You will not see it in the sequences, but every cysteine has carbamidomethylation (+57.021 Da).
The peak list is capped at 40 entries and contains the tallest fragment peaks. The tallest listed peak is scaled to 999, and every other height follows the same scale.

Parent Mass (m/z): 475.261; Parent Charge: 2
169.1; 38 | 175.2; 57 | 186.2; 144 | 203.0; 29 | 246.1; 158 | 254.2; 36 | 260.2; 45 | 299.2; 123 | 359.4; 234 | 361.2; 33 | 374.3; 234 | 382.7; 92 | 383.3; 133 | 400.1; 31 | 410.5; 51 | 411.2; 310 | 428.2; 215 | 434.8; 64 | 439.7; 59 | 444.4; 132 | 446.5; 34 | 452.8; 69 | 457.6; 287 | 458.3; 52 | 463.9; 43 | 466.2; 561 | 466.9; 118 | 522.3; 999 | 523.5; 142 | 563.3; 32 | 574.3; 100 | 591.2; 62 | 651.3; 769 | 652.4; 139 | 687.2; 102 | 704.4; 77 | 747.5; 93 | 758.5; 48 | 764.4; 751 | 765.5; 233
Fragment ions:
m/z 169.1: b2-NH3
m/z 175.2: y1
m/z 186.2: b2
m/z 246.1: y2
m/z 299.2: b3
m/z 359.4: y3
m/z 382.7: y6++
m/z 411.2: b4-NH3
m/z 428.2: b4
m/z 439.7: y7++
m/z 466.2: parent-H2O++
m/z 522.3: y4
m/z 523.5: y4 iso1
m/z 563.3: a5
m/z 574.3: b5-NH3
m/z 591.2: b5
m/z 651.3: y5
m/z 652.4: y5 iso1
m/z 704.4: b6
m/z 747.5: y6-NH3 or a7
m/z 758.5: b7-NH3
m/z 764.4: y6
m/z 765.5: y6 iso1
Matches:
  ANLEYLAR - secure
Modified residues: none
Formula: C42H68N12O13
Monoisotopic mass: 948.5029 Da
Matched intensity: 78%
Bonds covered: 7 of 7
From protein: MYND-type domain-containing protein (Tb07.21H15.320, Q57XS7)
Neutral mass: 948.507 Da
Stretches of unproven order: none

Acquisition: Material from Trypanosoma brucei was analysed. Sample conditions: material: cell lysate; treatment: affinity pull-down with TbUMSBP2 bait; extract: high-salt eluate, SDS-PAGE gel band, tryptic digest. Proteins were digested with trypsin. Mass spectrometer: LTQ Orbitrap. Fragmentation method: CID. Expect fragment mass errors of up to 0.5 m/z.